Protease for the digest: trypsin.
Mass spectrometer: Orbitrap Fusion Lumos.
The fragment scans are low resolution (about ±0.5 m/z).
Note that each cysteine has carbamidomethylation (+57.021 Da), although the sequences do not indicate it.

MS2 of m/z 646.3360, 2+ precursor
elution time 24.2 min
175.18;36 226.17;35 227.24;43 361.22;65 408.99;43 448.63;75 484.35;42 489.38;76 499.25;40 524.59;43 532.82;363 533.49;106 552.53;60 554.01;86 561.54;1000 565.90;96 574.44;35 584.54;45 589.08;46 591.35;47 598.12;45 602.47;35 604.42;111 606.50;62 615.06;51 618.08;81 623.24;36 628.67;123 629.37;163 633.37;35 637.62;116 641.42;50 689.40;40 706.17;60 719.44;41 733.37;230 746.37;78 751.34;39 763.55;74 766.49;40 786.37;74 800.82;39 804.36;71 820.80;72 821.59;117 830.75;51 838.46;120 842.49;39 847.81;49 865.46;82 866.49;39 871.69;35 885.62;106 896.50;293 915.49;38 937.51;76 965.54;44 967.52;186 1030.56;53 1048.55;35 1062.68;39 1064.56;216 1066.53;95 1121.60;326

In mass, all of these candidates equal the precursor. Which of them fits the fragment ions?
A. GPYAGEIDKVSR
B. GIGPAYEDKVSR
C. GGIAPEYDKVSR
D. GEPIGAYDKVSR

B fits best. b and y ion matches: 6 for A, 15 for B, 11 for C and 8 for D.

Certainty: 0.99
Assigned peaks: y1 at 175.18, y3 at 361.22, y8++ at 484.35, y4 at 489.38, y9++ at 532.82, y10++ at 561.54, y5 at 604.42, y11++ at 618.08, p-H2O++ at 637.62, y6 at 733.37, y7 at 896.50, y8 at 967.52, b10 at 1030.56, y9 at 1064.56, y10 at 1121.60